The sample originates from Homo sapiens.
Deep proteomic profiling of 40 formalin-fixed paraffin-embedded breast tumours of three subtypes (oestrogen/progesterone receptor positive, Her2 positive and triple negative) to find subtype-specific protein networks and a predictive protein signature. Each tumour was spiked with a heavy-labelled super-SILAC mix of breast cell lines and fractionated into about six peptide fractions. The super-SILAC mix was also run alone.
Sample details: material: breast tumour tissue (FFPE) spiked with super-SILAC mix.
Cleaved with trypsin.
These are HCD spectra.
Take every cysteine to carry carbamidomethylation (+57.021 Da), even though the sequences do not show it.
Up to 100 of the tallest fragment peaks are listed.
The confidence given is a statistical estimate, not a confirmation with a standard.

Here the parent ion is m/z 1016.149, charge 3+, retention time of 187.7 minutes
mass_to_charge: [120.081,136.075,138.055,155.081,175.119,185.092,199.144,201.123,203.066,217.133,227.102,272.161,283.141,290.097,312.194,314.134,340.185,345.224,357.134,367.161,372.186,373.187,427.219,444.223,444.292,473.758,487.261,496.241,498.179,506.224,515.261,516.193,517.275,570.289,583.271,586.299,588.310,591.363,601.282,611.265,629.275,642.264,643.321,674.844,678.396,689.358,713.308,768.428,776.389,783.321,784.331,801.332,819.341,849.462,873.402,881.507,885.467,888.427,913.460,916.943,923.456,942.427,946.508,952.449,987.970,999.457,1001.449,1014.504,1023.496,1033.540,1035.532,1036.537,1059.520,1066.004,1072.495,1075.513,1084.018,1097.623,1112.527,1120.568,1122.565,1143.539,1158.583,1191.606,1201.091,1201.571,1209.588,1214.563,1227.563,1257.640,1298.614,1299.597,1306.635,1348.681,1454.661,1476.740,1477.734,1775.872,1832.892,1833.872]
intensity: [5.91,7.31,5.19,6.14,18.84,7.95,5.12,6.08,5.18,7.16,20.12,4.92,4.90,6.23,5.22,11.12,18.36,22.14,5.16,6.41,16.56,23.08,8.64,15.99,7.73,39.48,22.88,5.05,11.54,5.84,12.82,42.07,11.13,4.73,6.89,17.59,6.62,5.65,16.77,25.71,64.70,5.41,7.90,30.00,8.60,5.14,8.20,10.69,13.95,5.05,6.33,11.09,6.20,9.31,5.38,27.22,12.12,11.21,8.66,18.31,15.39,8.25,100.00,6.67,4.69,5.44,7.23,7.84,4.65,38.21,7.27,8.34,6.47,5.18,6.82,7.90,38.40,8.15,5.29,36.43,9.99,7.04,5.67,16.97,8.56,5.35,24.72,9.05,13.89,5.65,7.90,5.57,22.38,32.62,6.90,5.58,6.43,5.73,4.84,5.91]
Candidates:
1. SDSPEIPFQAAAGPSDGLDASSPGNSFVGLR | very high
Theoretical neutral mass: 3045.4316 Da
Intensity explained: 62%
Protein match: TP53-binding protein 1 (TP53BP1, Q12888)
Residues: 1460-1490
Taxon: Homo sapiens
Stretches of unproven order: S1-D2, P4-E5, P7-F8, P14-D16, G17-L18, G24-N25, G29-L30
Fragment matches: 946.51 -> y9; 629.28 -> b6; 516.19 -> b5; 473.76 -> y9++; 1033.54 -> y10; 1120.57 -> y11; 611.27 -> b6-H2O; 1209.59 -> y25++; 373.19 -> int PFQ; 1306.64 -> y13; 345.22 -> y3; 227.10 -> int PE; 175.12 -> y1; 340.19 -> int PEI; 916.94 -> y19++; 586.30 -> int PFQAAA; 1191.61 -> y12; 601.28 -> a6; 444.22 -> int PFQA; 515.26 -> int PFQAA; 498.18 -> b5-H2O; 888.43 -> y18++; 517.28 -> y10++; 314.13 -> int SPE; 849.46 -> y8; 1214.56 -> b12; 427.22 -> int SPEI; 678.40 -> y6; 1201.09 -> y25-NH3++; 185.09 -> int SP; 1014.50 -> y22-H2O++; 444.29 -> y4; 1001.45 -> b9; 1143.54 -> b11; 1072.50 -> b10; 952.45 -> y20++; 1477.73 -> y15 iso1; 290.10 -> b3; 155.08 -> int GP; 120.08 -> imm F; 1775.87 -> y18; 591.36 -> y5; 1476.74 -> y15; 873.40 -> b8; 203.07 -> b2; 1832.89 -> y19; 987.97 -> y21++; 1023.50 -> y22++